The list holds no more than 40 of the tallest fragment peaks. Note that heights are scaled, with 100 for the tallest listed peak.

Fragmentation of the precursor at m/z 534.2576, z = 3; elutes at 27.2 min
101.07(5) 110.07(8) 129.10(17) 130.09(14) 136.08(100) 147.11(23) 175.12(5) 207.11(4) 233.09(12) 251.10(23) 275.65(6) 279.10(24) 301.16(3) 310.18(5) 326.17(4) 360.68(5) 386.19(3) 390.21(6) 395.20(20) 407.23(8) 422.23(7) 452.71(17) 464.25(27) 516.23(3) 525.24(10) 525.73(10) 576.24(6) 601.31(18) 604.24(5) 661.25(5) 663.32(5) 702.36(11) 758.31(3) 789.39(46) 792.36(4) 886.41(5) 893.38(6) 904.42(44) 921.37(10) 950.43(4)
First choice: RAGHQTSAESWGTGR
ID confidence: fairly high, 90%
Formula: C65H101N25O23; Monoisotopic mass: 1599.7502 Da; Mass error: +0.5 ppm; Cleavages seen: 7 of 14; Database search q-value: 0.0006; Precursor neutral mass: 1599.751 Da
Matched peaks: 175.12 (y1+), 390.21 (y4+), 663.32 (y6+), 792.36 (y7+), 950.43 (y9+), 422.23 (b4+), 275.65 (b5++), 326.17 (b6++), 360.68 (b7-H2O++), 101.07 (Imm-Q), 110.07 (Imm-H)

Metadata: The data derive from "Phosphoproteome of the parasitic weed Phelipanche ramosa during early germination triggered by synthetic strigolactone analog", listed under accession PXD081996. Experimental condition: organism: Phelipanche ramosa; material: seeds. enzyme=trypsin. Instrument = Orbitrap Exploris 240; fragmentation = HCD.